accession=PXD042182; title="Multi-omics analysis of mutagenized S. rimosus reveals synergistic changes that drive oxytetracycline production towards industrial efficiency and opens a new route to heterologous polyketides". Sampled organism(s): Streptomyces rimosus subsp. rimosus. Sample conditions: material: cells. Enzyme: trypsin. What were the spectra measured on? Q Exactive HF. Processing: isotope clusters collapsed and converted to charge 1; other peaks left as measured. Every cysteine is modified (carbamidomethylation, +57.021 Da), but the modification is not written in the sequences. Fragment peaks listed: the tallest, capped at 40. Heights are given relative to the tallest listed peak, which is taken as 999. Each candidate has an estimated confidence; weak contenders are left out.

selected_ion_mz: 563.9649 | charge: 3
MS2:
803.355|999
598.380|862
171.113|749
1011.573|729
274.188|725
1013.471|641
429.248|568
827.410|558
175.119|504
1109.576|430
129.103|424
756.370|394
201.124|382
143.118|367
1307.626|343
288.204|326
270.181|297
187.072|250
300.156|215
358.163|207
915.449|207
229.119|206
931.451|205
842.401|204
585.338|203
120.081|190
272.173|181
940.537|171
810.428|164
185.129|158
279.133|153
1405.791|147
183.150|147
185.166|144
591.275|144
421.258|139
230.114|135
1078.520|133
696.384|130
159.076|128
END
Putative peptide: VAVLGATFKPDSDDVR
Confidence in the match: 0.99
Modifications: none | Molecular formula: C74H120N20O25 | Calculated mass: 1688.8733 Da | Explained intensity: 36% | Backbone bonds with an ion: 9 of 15 | From protein: UDP-glucose 6-dehydrogenase (ywqF2, A0ABY3Z6M9) | Protein positions: 326-341 | Stretches of unproven order: V1-A2, G5-T7, P10-D11, S12-D14
Identified fragments: 120.081 imm. F | 143.118 a2 | 171.113 b2 | 175.119 y1 | 230.114 int. GAT | 270.181 b3 | 274.188 y2 | 591.275 y5 | 803.355 y7 | 931.451 y8 | 1078.520 y9 | 1307.626 y12